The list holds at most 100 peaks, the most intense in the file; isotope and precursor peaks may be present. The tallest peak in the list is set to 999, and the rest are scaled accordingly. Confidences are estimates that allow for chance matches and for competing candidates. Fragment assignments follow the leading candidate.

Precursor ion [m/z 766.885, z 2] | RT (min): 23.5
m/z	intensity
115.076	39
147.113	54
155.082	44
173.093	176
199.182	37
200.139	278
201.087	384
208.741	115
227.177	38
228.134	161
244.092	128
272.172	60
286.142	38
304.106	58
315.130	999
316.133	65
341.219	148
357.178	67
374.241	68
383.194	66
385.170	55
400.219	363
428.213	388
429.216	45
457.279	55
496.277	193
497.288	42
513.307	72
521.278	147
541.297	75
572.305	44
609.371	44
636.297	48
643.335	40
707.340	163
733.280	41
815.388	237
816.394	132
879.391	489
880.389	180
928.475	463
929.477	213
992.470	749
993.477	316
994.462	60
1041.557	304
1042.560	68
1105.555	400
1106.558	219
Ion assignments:
315.130  b3
992.470  y8
879.391  y7
928.475  y8-CH4SO
1105.555  y9
428.213  b4
201.087  b2
400.219  a4
993.477  y8 isotope
1041.557  y9-CH4SO
200.139  internal-NL-CO
815.388  y7-CH4SO
1106.558  y9 isotope
929.477  y8-CH4SO isotope
880.389  y7 isotope
173.093  a2
707.340  y6
228.134  internal-NL
341.219  internal-NLL
521.278  y4
816.394  y7-CH4SO isotope
244.092  internal-EN
541.297  b5
374.241  y3
1042.560  y9-CH4SO isotope
357.178  internal-ENL
316.133  b3 isotope
457.279  y4-CH4SO
147.113  y1
636.297  y5
429.216  b4 isotope
572.305  y5-CH4SO
227.177  internal-LL
286.142  internal-LD(cam)
199.182  internal-LL-CO
Interpretation: AENLLLD(cam)ADM(ox)NIK (confidence 0.90)
Molecular formula: C64H109N17O24S
Calculated monoisotopic mass: 1531.7552 Da
Intensity explained: 89%
Cleavages seen: 10 of 12
Neutral mass: 1531.755 Da

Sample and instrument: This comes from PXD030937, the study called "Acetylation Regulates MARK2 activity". The origin of the sample is Homo sapiens. The sample: strain: 293A; material: immunopurified MARK2 gel band from transfected cells; genotype: MARK2-K82R (kinase inactive) overexpression. The peptides result from digestion with trypsin. The fragmentation method was HCD, and the measurements were made on Q Exactive HF.